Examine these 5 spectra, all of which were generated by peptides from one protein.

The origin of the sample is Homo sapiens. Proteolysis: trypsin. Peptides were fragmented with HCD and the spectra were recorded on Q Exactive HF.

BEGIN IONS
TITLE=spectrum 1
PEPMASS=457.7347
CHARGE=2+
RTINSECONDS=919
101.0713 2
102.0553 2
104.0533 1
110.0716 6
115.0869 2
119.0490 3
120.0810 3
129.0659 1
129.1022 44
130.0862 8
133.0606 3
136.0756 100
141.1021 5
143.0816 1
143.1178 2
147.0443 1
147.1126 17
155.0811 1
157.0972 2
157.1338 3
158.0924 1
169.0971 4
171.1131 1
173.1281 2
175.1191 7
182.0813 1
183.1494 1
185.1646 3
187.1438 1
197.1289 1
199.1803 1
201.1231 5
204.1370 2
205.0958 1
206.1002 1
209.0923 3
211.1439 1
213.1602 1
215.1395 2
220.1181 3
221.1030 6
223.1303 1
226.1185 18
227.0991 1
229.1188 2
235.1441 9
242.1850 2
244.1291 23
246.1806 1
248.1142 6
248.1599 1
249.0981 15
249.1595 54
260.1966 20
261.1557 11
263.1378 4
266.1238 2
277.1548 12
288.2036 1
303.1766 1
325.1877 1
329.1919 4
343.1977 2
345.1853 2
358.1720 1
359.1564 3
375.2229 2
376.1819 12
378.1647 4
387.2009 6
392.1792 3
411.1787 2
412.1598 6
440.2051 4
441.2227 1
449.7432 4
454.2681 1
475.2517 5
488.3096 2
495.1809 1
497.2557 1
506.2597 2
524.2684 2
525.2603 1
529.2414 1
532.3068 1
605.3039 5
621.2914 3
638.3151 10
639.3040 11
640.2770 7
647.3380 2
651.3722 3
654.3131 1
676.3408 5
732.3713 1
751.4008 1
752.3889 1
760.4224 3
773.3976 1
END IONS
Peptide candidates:
- YLYVDKN: confident
Peak labels: y1 at 133.0606; y2 at 261.1557; y3 at 376.1819; y4 at 475.2517; y5 at 638.3151; y6 at 751.4008; b2 at 277.1548; b5 at 654.3131; y2-17 at 244.1291; y3-18 at 358.1720; y3-17 at 359.1564; y5-17 at 621.2914; a2 at 249.1595; int. YV-28 at 235.1441; int. YV at 263.1378; int. VDK at 343.1977; int. YVD at 378.1647; int. YVDK at 506.2597; Y immonium at 136.0756

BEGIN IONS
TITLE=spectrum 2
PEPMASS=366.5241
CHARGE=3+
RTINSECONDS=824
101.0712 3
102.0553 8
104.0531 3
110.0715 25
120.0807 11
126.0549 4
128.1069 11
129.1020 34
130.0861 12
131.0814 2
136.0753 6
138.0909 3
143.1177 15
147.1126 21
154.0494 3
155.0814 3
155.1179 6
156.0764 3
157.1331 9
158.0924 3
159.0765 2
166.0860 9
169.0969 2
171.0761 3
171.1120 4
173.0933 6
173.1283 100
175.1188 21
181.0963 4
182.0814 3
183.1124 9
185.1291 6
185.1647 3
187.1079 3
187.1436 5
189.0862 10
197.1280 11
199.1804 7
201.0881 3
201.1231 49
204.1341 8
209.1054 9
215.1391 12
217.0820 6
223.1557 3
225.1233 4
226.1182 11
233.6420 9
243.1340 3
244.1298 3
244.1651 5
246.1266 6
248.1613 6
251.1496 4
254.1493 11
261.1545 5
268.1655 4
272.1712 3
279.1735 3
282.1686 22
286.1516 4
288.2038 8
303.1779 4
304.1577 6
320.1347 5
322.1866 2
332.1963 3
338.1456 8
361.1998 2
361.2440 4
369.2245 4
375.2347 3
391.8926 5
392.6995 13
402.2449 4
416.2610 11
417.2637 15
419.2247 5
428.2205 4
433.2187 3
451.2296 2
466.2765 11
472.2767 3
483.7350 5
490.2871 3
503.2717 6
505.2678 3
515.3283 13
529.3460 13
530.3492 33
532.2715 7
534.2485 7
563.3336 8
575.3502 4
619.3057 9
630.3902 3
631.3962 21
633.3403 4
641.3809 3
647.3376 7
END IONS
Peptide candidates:
- LEAHIDSANK: confident
Peak labels: y1 at 147.1126; y2 at 261.1545; y2^2 at 131.0814; y3 at 332.1963; y4 at 419.2247; y5 at 534.2485; y6 at 647.3376; y7^2 at 392.6995; y8^2 at 428.2205; b2 at 243.1340; b4 at 451.2296; b4^2 at 226.1182; y1-18 at 129.1020; y1-17 at 130.0861; y2-17 at 244.1298; y9-18^2 at 483.7350; b2-18 at 225.1233; b4-18 at 433.2187; a2 at 215.1391; E immonium at 102.0553; H immonium at 110.0715

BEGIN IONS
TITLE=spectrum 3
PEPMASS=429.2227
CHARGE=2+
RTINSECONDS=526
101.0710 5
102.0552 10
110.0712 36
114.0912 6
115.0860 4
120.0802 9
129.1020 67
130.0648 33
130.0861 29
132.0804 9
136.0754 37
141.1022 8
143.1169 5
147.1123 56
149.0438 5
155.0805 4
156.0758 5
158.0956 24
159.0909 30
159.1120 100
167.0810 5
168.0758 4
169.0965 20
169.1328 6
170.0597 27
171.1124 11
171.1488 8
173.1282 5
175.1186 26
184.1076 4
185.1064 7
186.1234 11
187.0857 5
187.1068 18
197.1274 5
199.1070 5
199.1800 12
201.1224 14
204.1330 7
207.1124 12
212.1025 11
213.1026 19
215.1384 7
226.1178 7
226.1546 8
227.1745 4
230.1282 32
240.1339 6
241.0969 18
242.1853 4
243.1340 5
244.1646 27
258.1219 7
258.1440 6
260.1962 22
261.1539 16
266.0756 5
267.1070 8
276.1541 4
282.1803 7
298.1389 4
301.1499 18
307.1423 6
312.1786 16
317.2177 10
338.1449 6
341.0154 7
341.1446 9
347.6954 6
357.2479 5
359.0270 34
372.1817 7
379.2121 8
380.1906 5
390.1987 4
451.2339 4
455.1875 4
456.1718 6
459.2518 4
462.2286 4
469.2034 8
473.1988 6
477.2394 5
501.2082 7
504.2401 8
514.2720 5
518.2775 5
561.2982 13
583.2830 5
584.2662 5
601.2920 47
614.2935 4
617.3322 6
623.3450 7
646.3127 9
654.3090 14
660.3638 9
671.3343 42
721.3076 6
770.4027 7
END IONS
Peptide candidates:
- SVH(ox)ELEK: probable
Peak labels: y1 at 147.1123; y2 at 276.1541; y4 at 518.2775; y5 at 671.3343; y6 at 770.4027; b2 at 187.1068; b4 at 469.2034; y1-18 at 129.1020; y1-17 at 130.0861; y2-18 at 258.1440; y5-17 at 654.3090; b2-18 at 169.0965; a2 at 159.1120; E immonium at 102.0552; H immonium at 110.0712

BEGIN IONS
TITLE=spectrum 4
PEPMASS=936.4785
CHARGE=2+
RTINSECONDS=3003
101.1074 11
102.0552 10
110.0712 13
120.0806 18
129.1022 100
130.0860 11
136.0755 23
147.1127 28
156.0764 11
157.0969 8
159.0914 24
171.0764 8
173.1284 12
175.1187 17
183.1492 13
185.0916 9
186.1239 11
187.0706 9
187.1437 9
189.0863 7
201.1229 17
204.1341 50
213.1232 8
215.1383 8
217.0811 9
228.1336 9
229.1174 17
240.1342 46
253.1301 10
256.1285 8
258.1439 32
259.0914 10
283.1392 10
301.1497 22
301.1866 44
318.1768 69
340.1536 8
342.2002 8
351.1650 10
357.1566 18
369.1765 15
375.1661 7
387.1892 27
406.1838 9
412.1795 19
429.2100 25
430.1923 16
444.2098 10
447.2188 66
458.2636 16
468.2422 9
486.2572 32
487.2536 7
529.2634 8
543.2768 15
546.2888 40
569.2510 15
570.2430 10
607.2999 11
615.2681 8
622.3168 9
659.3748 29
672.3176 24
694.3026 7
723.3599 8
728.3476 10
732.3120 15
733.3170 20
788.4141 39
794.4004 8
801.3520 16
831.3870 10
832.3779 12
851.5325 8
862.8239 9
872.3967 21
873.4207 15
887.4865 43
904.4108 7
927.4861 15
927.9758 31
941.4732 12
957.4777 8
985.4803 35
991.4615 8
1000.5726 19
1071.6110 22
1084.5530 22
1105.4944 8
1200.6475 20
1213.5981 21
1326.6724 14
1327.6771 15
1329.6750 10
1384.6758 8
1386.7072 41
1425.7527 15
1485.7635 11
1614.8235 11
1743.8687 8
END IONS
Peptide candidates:
- KEEVGEEAIVELVENGK: confident
Peak labels: y1 at 147.1127; y2 at 204.1341; y3 at 318.1768; y4 at 447.2188; y5 at 546.2888; y6 at 659.3748; y7 at 788.4141; y8 at 887.4865; y9 at 1000.5726; y10 at 1071.6110; y11 at 1200.6475; y12 at 1329.6750; y13 at 1386.7072; y14 at 1485.7635; y15 at 1614.8235; y16 at 1743.8687; b2 at 258.1439; b3 at 387.1892; b4 at 486.2572; b5 at 543.2768; b6 at 672.3176; b7 at 801.3520; b8 at 872.3967; b9 at 985.4803; b10 at 1084.5530; b11 at 1213.5981; b11^2 at 607.2999; b12 at 1326.6724; b13 at 1425.7527; y1-18 at 129.1022; y1-17 at 130.0860; y2-18 at 186.1239; y3-17 at 301.1497; y4-18 at 429.2100; y4-17 at 430.1923; y5-17 at 529.2634; b2-18 at 240.1342; b3-18 at 369.1765; b4-18 at 468.2422; a1 at 101.1074; a4 at 458.2636; parent-18^2 at 927.4861; parent-17^2 at 927.9758; int. VG at 157.0969; int. GE at 187.0706; int. EV-28 at 201.1229; int. EV at 229.1174; int. EE at 259.0914; int. IVE at 342.2002; E immonium at 102.0552; b12 M+1 at 1327.6771

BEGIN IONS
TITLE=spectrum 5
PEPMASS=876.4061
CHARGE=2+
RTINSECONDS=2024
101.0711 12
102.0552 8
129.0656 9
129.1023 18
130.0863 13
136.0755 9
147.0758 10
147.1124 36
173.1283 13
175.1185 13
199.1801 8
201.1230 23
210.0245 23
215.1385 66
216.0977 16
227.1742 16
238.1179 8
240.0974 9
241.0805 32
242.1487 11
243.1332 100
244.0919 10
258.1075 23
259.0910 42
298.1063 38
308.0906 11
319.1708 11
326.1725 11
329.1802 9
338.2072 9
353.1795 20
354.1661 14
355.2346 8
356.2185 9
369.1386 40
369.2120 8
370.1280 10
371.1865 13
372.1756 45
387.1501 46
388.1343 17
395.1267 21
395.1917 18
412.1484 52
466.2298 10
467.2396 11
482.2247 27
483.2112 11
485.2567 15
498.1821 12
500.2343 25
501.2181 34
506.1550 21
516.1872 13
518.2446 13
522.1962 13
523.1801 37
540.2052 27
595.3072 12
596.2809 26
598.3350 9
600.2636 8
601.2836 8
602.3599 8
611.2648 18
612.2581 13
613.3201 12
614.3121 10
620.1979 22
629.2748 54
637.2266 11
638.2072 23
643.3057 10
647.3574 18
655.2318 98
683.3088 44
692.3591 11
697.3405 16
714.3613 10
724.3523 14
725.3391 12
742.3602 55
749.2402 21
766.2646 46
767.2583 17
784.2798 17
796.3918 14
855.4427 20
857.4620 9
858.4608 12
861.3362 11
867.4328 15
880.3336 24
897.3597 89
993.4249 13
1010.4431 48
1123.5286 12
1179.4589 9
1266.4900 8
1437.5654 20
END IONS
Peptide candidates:
- LEEEQIILEDQNC(triox)K: probable
Peak labels: y1 at 147.1124; y2 at 298.1063; y3 at 412.1484; y4 at 540.2052; y5 at 655.2318; y6 at 784.2798; y7 at 897.3597; y8 at 1010.4431; y9 at 1123.5286; b2 at 243.1332; b3 at 372.1756; b4 at 501.2181; b5 at 629.2748; b6 at 742.3602; b7 at 855.4427; y1-18 at 129.1023; y1-17 at 130.0863; y3-17 at 395.1267; y4-18 at 522.1962; y4-17 at 523.1801; y5-18 at 637.2266; y5-17 at 638.2072; y6-18 at 766.2646; y7-17 at 880.3336; y8-17 at 993.4249; b3-18 at 354.1661; b4-18 at 483.2112; b5-18 at 611.2648; b6-18 at 724.3523; b6-17 at 725.3391; a2 at 215.1385; a5 at 601.2836; a6 at 714.3613; int. II-28 at 199.1801; int. DQ-28 at 216.0977; int. II at 227.1742; int. EQ-18 at 240.0974; int. EE-18 at 241.0805; int. QI at 242.1487; int. DQ at 244.0919; int. EQ at 258.1075; int. EE at 259.0910; int. ILE-18 at 338.2072; int. QII at 355.2346; int. ILE at 356.2185; int. EEQ-18 at 369.1386; int. EEQ at 387.1501; int. EEE at 388.1343; int. EEQI at 500.2343; Q immonium at 101.0711; E immonium at 102.0552

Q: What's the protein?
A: Myosin-9 (MYH9, P35579).